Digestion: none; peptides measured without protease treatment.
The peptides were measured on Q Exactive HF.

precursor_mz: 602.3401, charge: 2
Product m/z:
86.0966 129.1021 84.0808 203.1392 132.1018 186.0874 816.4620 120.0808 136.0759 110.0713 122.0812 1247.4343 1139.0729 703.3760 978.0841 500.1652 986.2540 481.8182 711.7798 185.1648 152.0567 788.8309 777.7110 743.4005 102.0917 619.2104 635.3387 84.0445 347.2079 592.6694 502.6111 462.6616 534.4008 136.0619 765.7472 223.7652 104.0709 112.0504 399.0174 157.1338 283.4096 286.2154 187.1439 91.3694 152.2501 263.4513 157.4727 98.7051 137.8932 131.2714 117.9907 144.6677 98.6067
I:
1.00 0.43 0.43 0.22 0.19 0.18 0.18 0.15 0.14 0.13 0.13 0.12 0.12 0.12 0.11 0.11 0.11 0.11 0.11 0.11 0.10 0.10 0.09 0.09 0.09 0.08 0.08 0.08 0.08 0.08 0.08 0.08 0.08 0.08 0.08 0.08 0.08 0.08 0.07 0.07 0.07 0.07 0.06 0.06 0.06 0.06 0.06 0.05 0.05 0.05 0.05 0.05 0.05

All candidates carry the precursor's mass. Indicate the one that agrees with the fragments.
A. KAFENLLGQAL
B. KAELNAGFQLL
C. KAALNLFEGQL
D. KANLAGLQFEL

The peptide is KAFENLLGQAL (A). Looking at matched b and y ions, we get 5 for A, 1 for B, 1 for C and 1 for D.

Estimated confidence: 99%
Peak labels:
84.04  E-H2O immonium
84.08  K-NH3 immonium
86.10  L/I immonium
120.08  F immonium
132.10  y1
203.14  y2
347.21  b3
703.38  b6
816.46  b7